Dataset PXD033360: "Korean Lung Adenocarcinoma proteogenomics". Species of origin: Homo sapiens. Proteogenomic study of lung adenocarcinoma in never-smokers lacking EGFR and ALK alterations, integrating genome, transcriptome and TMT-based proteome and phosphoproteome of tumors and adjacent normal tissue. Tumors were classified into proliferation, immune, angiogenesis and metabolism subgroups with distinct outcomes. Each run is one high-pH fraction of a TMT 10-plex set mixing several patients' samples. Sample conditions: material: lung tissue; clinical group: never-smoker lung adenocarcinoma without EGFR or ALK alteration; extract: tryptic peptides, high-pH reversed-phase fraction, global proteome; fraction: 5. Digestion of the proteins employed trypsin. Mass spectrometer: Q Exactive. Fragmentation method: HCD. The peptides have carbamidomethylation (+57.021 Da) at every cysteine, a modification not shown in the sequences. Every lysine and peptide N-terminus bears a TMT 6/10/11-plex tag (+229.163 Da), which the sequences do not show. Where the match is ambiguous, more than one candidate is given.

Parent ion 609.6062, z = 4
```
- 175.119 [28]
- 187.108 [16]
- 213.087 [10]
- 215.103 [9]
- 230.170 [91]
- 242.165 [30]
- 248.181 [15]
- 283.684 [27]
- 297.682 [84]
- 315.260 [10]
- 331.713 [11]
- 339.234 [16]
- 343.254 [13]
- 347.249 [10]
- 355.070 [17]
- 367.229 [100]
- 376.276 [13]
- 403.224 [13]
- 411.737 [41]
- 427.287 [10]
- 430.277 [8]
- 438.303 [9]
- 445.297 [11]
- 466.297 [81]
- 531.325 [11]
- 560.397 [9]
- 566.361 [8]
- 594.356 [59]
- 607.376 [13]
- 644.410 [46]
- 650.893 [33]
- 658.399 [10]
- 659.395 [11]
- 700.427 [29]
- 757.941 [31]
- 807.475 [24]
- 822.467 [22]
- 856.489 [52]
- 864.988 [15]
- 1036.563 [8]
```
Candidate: HVQIDVDVSKPDLTAALR
Probability correct: 99%
Modified residues: only the fixed ones | Formula: C102[13C]8H185N27[15N]2O32 | Precursor mass error: +0.3 ppm | Backbone bonds with an ion: 14 of 17 | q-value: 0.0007 | Source protein: Vimentin (VIM, P08670) | Measured neutral mass: 2434.396 Da | Cleavage: one end was not made by the enzyme
Fragment ions: 175.119: y1, 187.108: internal-VS, 213.087: internal-PD, 215.103: internal-DV, 230.170: whole tag, 297.682: b3 2+, 339.234: a1, 367.229: b1, 403.224: b5-NH3 2+, 411.737: b5 2+, 427.287: internal-SK-H2O, 430.277: y4, 438.303: a2, 445.297: internal-SK, 466.297: b2, 531.325: y5, 566.361: a3, 594.356: b3, 607.376: y9 2+, 644.410: y6, 650.893: y10 2+, 659.395: internal-DVSK, 700.427: y11 2+, 757.941: y12 2+, 807.475: y13 2+, 822.467: b5, 856.489: y8, 864.988: y14 2+, 1036.563: b7